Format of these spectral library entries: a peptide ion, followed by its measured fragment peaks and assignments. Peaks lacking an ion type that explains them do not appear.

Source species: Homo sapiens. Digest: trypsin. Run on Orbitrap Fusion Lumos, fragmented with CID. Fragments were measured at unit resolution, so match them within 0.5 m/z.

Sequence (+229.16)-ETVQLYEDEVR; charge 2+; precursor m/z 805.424
BEGIN PEAKS
274.15: 23% y2
331.23: 2% a1
359.20: 5% b1
385.30: 4% y3-H2O
403.22: 51% y3
404.14: 4% y3 isotope
460.19: 7% b2
500.22: 3% y4-H2O
518.24: 24% y4
531.28: 3% a3
559.32: 12% b3
560.27: 2% b3 isotope
647.39: 5% y5
669.26: 2% b4-H2O
687.36: 31% b4
688.24: 4% b4 isotope
772.45: 4% a5
783.38: 11% b5-NH3
796.58: 21% p-H2O^2+
923.42: 7% y7
963.53: 19% b6
964.53: 3% b6 isotope
1034.48: 5% y8-NH3
1051.44: 8% y8
1052.41: 3% y8 isotope
1092.51: 32% b7
1093.48: 7% b7 isotope
1150.56: 6% y9
1207.59: 100% b8
1208.54: 25% b8 isotope
1251.60: 16% y10
1252.62: 2% y10 isotope
1336.61: 32% b9
1337.52: 6% b9 isotope
1435.75: 6% b10
END PEAKS
Assignment confidence: confident, 99%

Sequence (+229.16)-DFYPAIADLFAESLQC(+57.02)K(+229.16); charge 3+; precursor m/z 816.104
BEGIN PEAKS
376.28: 25% y1
377.24: 5% y1 isotope
536.34: 65% y2
537.32: 17% y2 isotope
561.79: 11% b8^2+
606.53: 4% y8^2+
618.34: 29% b9^2+
646.36: 2% y3-H2O
647.34: 10% y3-NH3
648.32: 3% y3-NH3 isotope
655.32: 13% b3
656.31: 6% b3 isotope
664.40: 73% y3
665.38: 25% y3 isotope
692.11: 87% b10^2+
727.63: 61% b11^2+
760.43: 3% y4-NH3
777.47: 18% y4
778.50: 8% y4 isotope
791.91: 20% b12^2+
823.43: 6% b5
824.47: 2% b5 isotope
826.39: 15% b13-H2O^2+
835.41: 11% b13^2+
864.49: 29% y5
865.49: 12% y5 isotope
883.24: 100% b14-H2O^2+
892.20: 8% b14^2+
936.54: 14% b6
937.49: 8% b6 isotope
993.57: 11% y6
994.58: 6% y6 isotope
1007.57: 6% b7
1008.56: 4% b7 isotope
1036.33: 67% b16^2+
1064.58: 8% y7
1065.59: 6% y7 isotope
1122.57: 10% b8
1123.56: 5% b8 isotope
1211.66: 3% y8
1235.64: 16% b9
1236.69: 10% b9 isotope
1382.72: 7% b10
1383.73: 6% b10 isotope
END PEAKS
Assignment confidence: confident, 99%